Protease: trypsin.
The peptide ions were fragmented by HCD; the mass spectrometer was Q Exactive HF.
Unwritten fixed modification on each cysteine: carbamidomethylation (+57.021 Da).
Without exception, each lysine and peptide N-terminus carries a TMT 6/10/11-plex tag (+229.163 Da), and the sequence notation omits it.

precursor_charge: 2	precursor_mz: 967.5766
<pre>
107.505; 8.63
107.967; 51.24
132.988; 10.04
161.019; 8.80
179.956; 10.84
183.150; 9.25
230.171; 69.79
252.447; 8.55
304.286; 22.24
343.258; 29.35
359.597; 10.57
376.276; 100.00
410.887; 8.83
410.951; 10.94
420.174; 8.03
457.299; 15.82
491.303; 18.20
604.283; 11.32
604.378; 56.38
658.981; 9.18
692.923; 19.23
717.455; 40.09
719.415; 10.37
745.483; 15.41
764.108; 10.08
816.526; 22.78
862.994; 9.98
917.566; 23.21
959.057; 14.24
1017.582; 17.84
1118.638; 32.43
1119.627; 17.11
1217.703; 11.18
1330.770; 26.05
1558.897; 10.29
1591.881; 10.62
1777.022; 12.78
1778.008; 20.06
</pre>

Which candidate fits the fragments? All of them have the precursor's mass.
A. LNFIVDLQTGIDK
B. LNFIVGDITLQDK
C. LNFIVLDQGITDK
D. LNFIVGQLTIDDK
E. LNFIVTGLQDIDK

Candidate E. The b and y ion matches total 12 for A, 11 for B, 11 for C, 12 for D and 15 for E.

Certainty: secure
Ion assignments: y1+ at 376.276 | cleaved tag at 230.171 | y3+ at 604.378 | b4+ at 717.455 | y8+ at 1118.638 | b1+ at 343.258 | b10+ at 1330.770 | b6+ at 917.566 | b5+ at 816.526 | y2+ at 491.303 | y7+ at 1017.582 | b2+ at 457.299 | parent-NH3++ at 959.057 | y9+ at 1217.703 | y12+ at 1591.881 | y4+ at 719.415 | b12+ at 1558.897